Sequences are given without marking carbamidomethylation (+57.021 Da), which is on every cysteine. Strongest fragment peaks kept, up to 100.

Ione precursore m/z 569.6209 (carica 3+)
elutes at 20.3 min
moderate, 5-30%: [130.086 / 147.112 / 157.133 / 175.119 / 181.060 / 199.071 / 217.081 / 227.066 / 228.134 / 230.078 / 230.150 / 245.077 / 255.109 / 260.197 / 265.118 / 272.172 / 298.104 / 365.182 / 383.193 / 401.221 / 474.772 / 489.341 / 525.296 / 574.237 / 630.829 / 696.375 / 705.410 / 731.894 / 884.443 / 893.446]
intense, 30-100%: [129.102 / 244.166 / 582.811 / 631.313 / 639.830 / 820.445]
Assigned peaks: 639.83 (y11++) | 129.10 (y1-H2O+) | 582.81 (y10++) | 631.31 (y11-NH3++) | 820.45 (y7+) | 147.11 (y1+) | 696.38 (y12++) | 525.30 (y9++) | 130.09 (y1-NH3+) | 260.20 (y2+) | 705.41 (y6+) | 630.83 (y11-H2O++) | 227.07 (b2-H2O+) | 245.08 (b2+) | 731.89 (y13++) | 489.34 (y4+) | 230.15 (internal-TK) | 228.13 (internal-LN) | 217.08 (a2+) | 298.10 (b3-H2O+) | 474.77 (y8++) | 230.08 (internal-ND)
Best candidate: EDALNDTKDSETKLK (99%)
Formula: C70H119N19O30
Calculated mass: 1705.8370 Da
Error: +2.3 ppm
Explained intensity: 74%
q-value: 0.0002
Source protein: Clusterin (CLU, P25473)
Location: 82-96
Taxon: Canis lupus

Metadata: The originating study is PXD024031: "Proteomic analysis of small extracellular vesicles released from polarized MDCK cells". The specimen is from Canis lupus familiaris. Sample details: strain: MDCK; material: small extracellular vesicles (100,000 g pellet) from conditioned medium; medium: culture medium without fetal bovine serum. Cleaved with trypsin. The spectra were recorded on Q Exactive.